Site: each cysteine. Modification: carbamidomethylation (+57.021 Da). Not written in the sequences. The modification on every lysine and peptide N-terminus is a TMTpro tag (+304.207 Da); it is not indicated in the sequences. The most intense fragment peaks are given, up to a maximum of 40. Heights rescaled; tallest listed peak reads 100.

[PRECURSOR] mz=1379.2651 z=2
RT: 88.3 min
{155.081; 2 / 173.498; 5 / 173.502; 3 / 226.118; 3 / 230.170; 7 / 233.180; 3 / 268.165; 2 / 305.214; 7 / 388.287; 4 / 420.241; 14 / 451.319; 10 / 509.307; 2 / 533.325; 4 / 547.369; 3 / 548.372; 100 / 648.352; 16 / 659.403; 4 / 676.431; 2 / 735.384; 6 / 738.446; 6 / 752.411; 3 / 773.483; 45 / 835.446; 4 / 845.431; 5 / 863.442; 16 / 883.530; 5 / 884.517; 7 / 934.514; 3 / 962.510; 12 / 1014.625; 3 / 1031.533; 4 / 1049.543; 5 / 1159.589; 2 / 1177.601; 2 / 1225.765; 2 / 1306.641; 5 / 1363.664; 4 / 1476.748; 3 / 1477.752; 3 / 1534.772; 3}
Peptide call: DLDSQVSQEGLGPLLQPQPK 0.99
Mods: only the fixed ones | Calculated mass: 2756.5206 Da | Explained intensity: 87% | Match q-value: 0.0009 | Organism: Rattus norvegicus | Residues the ladder does not order: G12-L14, L15-Q16
Identified fragments: 548.372 [y(2)], 773.483 [y(4)], 863.442 [b(5)], 648.352 [b(3)], 420.241 [b(1)], 962.510 [b(6)], 451.319 [y(1)], 884.517 [y(5)-NH3], 305.214 [cleaved tag], 735.384 [b(4)], 1049.543 [b(7)], 845.431 [b(5)-H2O], 1306.641 [b(9)], 835.446 [a(5)], 1363.664 [b(10)], 1031.533 [b(7)-H2O], 659.403 [y(3)-NH3], 533.325 [b(2)], 1477.752 [b(11)+i], 226.118 [internal QP], 934.514 [a(6)], 1476.748 [b(11)], 1014.625 [y(6)], 1177.601 [b(8)], 676.431 [y(3)], 268.165 [internal LGP], 1159.589 [b(8)-H2O], 155.081 [internal GP]

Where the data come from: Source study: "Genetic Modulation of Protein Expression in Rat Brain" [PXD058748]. Sample: Rattus norvegicus. Conditions of this sample: material: whole brain. The peptides result from digestion with trypsin. Fragmentation by HCD; spectra measured on Orbitrap Fusion.